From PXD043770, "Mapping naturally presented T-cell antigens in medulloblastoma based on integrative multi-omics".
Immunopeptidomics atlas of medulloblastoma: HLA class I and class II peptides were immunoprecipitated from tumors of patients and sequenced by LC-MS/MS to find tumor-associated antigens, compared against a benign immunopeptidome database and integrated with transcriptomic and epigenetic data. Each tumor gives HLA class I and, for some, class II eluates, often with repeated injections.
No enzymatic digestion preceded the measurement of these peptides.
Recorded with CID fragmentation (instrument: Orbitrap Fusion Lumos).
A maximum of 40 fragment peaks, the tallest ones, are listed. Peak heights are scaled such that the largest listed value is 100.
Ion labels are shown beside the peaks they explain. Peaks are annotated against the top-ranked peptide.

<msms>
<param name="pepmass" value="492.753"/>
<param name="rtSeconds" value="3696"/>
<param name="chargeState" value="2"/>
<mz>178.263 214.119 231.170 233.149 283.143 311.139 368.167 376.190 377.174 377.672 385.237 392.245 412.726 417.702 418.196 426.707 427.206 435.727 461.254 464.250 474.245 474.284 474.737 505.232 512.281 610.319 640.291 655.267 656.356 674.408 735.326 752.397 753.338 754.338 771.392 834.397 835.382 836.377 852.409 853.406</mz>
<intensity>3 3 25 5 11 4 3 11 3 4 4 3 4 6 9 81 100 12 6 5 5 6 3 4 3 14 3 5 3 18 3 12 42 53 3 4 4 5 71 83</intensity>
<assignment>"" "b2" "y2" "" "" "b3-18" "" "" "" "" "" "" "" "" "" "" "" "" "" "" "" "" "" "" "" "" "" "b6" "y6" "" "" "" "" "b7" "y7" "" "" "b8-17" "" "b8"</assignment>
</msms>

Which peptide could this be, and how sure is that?
NVDPDNVVL [0.99]

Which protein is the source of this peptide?
Growth arrest and DNA damage-inducible protein GADD45 alpha (GADD45A, P24522), residues 48 to 56.

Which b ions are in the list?
b2, b6, b7 and b8.

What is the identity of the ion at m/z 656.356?
The signal at m/z 656.356 corresponds to y6, namely the last 6 residues (PDNVVL), charge 1+.

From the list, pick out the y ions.
y2, y6 and y7.